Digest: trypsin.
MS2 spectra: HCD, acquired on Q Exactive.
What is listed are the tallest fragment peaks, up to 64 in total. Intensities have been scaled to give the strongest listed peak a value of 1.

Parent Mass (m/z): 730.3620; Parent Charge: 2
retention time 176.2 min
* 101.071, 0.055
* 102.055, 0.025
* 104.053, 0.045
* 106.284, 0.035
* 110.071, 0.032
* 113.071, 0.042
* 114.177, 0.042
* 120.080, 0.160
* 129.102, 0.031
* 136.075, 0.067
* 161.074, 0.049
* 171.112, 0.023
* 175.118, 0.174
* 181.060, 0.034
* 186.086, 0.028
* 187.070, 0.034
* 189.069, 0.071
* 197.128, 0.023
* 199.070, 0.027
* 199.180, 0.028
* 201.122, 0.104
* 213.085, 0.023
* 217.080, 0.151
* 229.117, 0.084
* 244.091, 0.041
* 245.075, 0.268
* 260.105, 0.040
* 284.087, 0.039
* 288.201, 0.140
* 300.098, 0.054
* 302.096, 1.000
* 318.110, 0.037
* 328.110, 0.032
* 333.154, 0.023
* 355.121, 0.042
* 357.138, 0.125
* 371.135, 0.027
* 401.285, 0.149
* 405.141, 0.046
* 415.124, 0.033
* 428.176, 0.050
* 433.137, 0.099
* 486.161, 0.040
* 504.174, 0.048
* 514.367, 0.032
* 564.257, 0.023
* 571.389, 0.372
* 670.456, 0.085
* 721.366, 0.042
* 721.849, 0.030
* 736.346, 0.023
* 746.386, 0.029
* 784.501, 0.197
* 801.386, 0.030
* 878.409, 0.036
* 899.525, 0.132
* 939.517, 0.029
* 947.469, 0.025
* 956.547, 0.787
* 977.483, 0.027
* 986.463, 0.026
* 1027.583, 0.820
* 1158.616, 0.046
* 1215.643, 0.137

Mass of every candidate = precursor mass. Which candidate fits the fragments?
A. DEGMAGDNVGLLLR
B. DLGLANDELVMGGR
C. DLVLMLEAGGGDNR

A

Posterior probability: 0.99
Labelled peaks: {"E immonium": 102.06, "M immonium": 104.05, "internal GM-CO": 161.07, "internal GL": 171.11, "y1": 175.12, "internal EG": 187.07, "internal GM": 189.07, "a2": 217.08, "internal AGD": 244.09, "b2": 245.08, "internal GMA": 260.11, "b3-H2O": 284.09, "y2": 288.20, "internal EGM-H2O": 300.10, "b3": 302.10, "internal EGM": 318.11, "y3": 401.29, "a4": 405.14, "b4-H2O": 415.12, "b4": 433.14, "b5-H2O": 486.16, "b5": 504.17, "y4": 514.37, "y5": 571.39, "y6": 670.46, "precursor-NH3^2+": 721.85, "y7": 784.50, "y8": 899.53, "y9-NH3": 939.52, "y9": 956.55, "y10": 1027.58, "y11": 1158.62, "y12": 1215.64}